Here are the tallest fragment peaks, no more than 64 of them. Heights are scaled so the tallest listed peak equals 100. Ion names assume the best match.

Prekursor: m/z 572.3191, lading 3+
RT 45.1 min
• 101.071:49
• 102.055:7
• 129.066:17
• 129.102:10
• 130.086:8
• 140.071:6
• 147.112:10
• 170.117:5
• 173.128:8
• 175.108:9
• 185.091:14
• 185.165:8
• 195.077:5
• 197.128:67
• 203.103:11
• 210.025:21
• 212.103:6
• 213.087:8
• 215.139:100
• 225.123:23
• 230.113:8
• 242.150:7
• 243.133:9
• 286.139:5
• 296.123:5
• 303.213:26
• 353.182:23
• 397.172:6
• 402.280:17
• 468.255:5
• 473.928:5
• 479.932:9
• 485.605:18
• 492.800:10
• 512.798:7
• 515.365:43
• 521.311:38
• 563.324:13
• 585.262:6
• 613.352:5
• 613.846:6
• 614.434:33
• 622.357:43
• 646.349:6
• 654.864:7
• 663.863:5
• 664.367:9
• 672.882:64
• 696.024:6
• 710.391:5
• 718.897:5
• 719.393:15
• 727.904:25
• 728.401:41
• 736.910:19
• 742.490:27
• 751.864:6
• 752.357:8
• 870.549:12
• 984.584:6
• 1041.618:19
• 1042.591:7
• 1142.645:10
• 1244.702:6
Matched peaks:
a2 215.139
y12++ 672.882
immonium Q 101.071
y4 515.365
y11++ 622.357
y13-NH3++ 728.401
y9++ 521.311
y5 614.434
y6 742.490
y2 303.213
y13-H2O++ 727.904
b2-H2O 225.123
b3-H2O 353.182
y9 1041.618
y13++ 736.910
y3 402.280
internal TT-H2O 185.091
y10-NH3++ 563.324
y7 870.549
internal TT 203.103
y1 147.112
y1-H2O 129.102
y8++ 492.800
y12-NH3++ 664.367
internal TT-CO 175.108
b2 243.133
y1-NH3 130.086
internal QT 230.113
y9-NH3++ 512.798
internal IQ 242.150
a1 102.055
y11-NH3++ 613.846
internal QT-H2O 212.103
y8 984.584
y11-H2O++ 613.352
Candidates:
1. EIQTTTGNQQVLVRK [high, 99%]
Chemical formula: C72H127N23O25; Precursor error: -1.1 ppm; Matched intensity: 72%; Bond coverage: 12 of 14; Protein: Retinol dehydrogenase 11 (RDH11, Q8TC12); Organism: Homo sapiens

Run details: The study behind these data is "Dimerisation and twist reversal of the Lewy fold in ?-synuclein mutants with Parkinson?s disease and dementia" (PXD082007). The analysed material came from Homo sapiens. Experimental condition: material: brain; extract: sarkosyl-insoluble fraction; method: label-free LC-MS/MS, Q Exactive Plus. The protease here was trypsin. Fragmentation was carried out by HCD.